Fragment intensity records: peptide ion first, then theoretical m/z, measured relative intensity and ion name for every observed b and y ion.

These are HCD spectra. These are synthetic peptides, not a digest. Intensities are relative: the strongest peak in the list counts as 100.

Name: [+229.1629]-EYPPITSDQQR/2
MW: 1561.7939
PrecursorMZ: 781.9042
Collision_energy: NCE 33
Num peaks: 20
175.1190 22 y_1
303.1775 4 y_2
359.2128 100 b_1
431.2361 70 y_3
472.7434 3 y_8++
521.2698 20 y_9++
522.2761 97 b_2
546.2631 3 y_4
619.3289 13 b_3
633.2951 5 y_5
734.3428 8 y_6
829.4657 13 b_5
847.4268 2 y_7
930.5134 4 b_6
944.4796 19 y_8
1017.5454 1 b_7
1041.5323 55 y_9
1132.5724 13 b_8
1204.5957 14 y_10
1388.6896 2 b_10

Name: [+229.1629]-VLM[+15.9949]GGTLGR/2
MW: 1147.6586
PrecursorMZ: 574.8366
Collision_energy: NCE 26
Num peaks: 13
175.1190 54 y_1
232.1404 6 y_2
329.2386 100 b_1
442.3227 51 b_2
560.3151 44 y_6
589.3581 18 b_3
646.3796 6 b_4
703.4010 13 b_5
707.3505 22 y_7
804.4487 40 b_6
820.4346 65 y_8
917.5328 37 b_7
974.5542 32 b_8

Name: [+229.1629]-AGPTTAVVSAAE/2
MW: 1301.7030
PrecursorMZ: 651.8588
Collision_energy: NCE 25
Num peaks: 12
148.0604 27 y_1
219.0975 67 y_2
290.1347 17 y_3
377.1667 30 y_4
476.2351 17 y_5
556.3292 3 b_4
657.3769 10 b_5
728.4140 93 b_6
827.4824 100 b_7
926.5508 53 b_8
1013.5829 17 b_9
1084.6200 13 b_10

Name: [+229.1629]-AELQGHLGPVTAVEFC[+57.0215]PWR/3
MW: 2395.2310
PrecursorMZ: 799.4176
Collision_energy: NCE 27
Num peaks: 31
175.1190 3 y_1
430.2499 4 b_2
433.2401 100 b_6++
458.2510 8 y_3
489.7821 65 b_7++
518.2928 79 b_8++
566.8193 7 b_9++
616.3535 27 b_10++
618.2817 6 y_4
666.8773 13 b_11++
671.3926 6 b_4
681.3372 8 y_11++
702.3959 20 b_12++
709.8479 3 y_12++
728.4140 22 b_5
751.9301 20 b_13++
765.3501 11 y_5
816.4514 13 b_14++
834.9194 4 y_14++
865.4730 23 b_6
889.9855 5 b_15++
894.3927 12 y_6
970.0009 5 b_16++
978.5570 10 b_7
993.4611 14 y_7
1035.5785 8 b_8
1064.4982 12 y_8
1165.5459 18 y_9
1361.6671 16 y_11
1418.6885 27 y_12
1531.7726 6 y_13

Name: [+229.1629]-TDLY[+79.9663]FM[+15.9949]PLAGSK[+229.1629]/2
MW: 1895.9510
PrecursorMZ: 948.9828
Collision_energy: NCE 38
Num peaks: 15
331.2179 22 b_1
376.2757 33 y_1
446.2448 100 b_2
463.3078 20 y_2
520.3292 49 y_3
559.3289 35 b_3
591.3663 40 y_4
704.4504 6 y_5
801.5032 75 y_6
802.3586 34 b_4
948.5386 4 y_7
949.4269 29 b_5
1095.6069 2 y_8
1096.4624 7 b_6
1306.5992 1 b_8

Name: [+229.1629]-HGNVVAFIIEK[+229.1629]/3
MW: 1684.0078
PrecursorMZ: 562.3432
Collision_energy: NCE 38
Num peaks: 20
269.6504 40 b_3++
309.7048 2 y_3++
319.1846 100 b_4++
367.2291 6 b_1
368.7188 70 b_5++
376.2757 56 y_1
404.2374 66 b_6++
424.2506 3 b_2
477.7716 4 b_7++
505.3183 92 y_2
538.2935 35 b_3
618.4024 96 y_3
637.3619 46 b_4
731.4865 22 y_4
736.4304 21 b_5
807.4675 51 b_6
878.5549 9 y_5
949.5920 10 y_6
954.5359 22 b_7
1067.6199 3 b_8

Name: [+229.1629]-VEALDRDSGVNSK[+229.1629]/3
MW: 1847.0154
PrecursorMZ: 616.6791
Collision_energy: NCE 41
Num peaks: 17
329.2386 38 b_1
376.2757 95 y_1
457.2689 13 b_6++
458.2812 82 b_2
463.3078 67 y_2
514.7823 23 b_7++
529.3184 90 b_3
546.3040 74 y_8++
577.3507 100 y_3
642.4024 59 b_4
693.3647 15 b_11++
695.8781 31 y_11++
733.4406 26 y_5
757.4293 85 b_5
760.3993 26 y_12++
820.4726 44 y_6
935.4995 41 y_7

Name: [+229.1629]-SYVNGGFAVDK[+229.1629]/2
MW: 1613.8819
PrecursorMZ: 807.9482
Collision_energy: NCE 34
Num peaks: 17
317.2022 22 b_1
376.2757 100 y_1
480.2656 30 b_2
491.3027 27 y_2
579.3340 22 b_3
590.3711 12 y_3
661.4082 15 y_4
693.3769 18 b_4
865.4981 9 y_6
922.5195 15 y_7
954.4882 12 b_7
1025.5254 17 b_8
1036.5625 15 y_8
1124.5938 10 b_9
1135.6309 10 y_9
1239.6207 32 b_10
1298.6942 7 y_10

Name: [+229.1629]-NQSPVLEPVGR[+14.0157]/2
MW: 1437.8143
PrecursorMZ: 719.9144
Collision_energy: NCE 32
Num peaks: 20
189.1346 31 y_1
246.1561 6 y_2
344.2131 42 b_1
440.7662 1 y_8++
442.2773 100 y_4
472.2717 48 b_2
559.3038 61 b_3
571.3198 10 y_5
656.3565 2 b_4
684.4039 11 y_6
755.4249 34 b_5
783.4723 3 y_7
868.5090 26 b_6
880.5251 53 y_8
967.5571 29 y_9
997.5516 78 b_7
1094.6044 2 b_8
1095.6157 16 y_10
1193.6727 7 b_9
1250.6942 10 b_10